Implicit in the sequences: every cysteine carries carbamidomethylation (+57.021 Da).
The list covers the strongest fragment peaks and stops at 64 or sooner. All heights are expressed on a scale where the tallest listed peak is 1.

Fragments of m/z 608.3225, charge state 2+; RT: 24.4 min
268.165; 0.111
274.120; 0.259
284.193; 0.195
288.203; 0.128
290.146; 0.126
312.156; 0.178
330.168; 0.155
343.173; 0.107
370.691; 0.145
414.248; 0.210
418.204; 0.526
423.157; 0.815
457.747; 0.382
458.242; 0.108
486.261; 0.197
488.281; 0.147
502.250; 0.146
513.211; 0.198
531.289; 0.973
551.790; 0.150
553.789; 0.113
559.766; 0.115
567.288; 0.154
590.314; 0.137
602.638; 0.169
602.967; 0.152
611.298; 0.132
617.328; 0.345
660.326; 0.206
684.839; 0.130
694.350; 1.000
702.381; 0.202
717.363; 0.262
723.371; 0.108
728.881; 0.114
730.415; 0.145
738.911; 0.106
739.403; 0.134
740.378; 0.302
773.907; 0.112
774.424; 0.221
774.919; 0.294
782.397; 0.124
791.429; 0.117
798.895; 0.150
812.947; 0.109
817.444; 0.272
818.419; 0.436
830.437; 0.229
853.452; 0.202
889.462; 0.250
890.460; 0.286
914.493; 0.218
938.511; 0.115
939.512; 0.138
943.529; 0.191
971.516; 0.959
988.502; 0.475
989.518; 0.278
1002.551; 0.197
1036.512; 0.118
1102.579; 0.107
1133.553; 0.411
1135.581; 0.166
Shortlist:
1) LMGPSLEAELR, confident
Mods: none
Calculated mass: 1214.6329 Da
Precursor mass error: -2.0 ppm
Cleavages seen: 8 of 10
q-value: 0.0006
Residues the ladder does not order: A8-E9, L10-R11
What each peak is: 971.516: y9; 457.747: y8(2+); 617.328: y5; 817.444: y7; 914.493: y8; 486.261: y9(2+); 551.790: y10(2+); 488.281: y4; 730.415: y6; 288.203: y2

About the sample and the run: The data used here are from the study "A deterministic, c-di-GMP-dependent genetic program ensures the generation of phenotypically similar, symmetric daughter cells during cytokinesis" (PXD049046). Organism(s): Myxococcus xanthus. Experimental condition: material: cells; treatment: biotin 100 µM and cephalexin 35 µg/ml; time: 4 h; medium: 1% CTT liquid medium; extract: streptavidin enrichment of biotinylated proteins, on-bead tryptic digest. The protease used was trypsin. Spectra from Orbitrap Exploris 480, fragmentation method HCD.